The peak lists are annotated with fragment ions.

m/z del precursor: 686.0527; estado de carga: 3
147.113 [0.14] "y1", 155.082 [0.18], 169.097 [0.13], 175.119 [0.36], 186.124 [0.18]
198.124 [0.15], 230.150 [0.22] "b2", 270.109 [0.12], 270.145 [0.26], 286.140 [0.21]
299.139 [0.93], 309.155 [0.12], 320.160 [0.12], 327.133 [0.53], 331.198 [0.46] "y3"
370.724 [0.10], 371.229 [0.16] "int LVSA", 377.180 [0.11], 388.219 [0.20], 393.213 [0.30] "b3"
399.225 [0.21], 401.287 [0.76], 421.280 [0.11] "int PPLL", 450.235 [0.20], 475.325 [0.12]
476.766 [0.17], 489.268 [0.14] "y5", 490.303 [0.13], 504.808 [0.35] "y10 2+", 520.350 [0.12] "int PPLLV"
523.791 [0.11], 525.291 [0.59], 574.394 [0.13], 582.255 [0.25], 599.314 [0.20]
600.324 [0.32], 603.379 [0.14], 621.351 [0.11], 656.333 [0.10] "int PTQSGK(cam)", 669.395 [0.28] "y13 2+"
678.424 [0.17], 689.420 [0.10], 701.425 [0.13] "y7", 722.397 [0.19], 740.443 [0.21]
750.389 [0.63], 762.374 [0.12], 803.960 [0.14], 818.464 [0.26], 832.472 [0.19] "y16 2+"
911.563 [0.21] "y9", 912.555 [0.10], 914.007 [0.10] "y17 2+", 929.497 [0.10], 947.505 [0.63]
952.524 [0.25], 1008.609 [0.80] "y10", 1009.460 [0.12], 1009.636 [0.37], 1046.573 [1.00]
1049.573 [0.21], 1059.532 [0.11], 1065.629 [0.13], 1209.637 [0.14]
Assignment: TKYPTQSGK(cam)PPLLVSAPSK
Conf.: moderate

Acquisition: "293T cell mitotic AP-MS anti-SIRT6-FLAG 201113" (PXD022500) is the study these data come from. The biological material was derived from Homo sapiens. Sample conditions: strain: HEK293T; material: cells; treatment: paclitaxel (mitotic arrest); time: mitosis; medium: DMEM with 10% fetal bovine serum; extract: anti-FLAG immunoprecipitation, in-gel digest. Digestion enzyme: trypsin. MS/MS on Q Exactive HF, fragmentation by HCD.